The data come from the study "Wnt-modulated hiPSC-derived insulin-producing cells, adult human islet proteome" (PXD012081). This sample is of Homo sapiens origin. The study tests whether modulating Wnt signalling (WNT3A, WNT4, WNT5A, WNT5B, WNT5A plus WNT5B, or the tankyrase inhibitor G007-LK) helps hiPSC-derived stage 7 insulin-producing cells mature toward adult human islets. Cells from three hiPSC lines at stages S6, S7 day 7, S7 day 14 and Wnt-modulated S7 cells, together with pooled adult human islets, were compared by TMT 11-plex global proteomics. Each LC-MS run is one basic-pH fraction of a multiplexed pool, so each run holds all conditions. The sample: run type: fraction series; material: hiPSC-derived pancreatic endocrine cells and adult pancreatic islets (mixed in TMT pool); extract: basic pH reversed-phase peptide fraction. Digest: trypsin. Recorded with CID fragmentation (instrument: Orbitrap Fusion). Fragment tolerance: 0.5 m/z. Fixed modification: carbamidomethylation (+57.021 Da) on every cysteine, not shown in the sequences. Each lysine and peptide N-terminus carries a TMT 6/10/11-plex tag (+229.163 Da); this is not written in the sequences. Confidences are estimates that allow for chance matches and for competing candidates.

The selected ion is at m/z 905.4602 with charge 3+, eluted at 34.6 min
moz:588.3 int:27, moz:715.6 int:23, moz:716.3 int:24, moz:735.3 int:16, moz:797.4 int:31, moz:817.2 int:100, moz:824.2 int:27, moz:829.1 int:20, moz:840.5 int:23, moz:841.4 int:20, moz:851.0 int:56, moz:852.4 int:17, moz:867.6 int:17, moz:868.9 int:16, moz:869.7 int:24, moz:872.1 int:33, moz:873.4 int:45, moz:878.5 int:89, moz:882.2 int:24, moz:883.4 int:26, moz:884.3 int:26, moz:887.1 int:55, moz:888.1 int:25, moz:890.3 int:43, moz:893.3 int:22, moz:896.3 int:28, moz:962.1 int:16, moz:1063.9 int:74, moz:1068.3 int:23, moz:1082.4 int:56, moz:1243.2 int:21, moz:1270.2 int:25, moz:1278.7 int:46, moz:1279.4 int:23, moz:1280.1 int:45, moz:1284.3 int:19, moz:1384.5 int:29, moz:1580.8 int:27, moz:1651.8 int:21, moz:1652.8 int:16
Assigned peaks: b4 = 588.3; b10++ = 716.3; y4 = 735.3; b12++ = 817.2; y15++ = 1063.9; y7 = 1082.4
Best candidate: TGTVPGSEKDSDSMETEEK (65%); or something else (35%)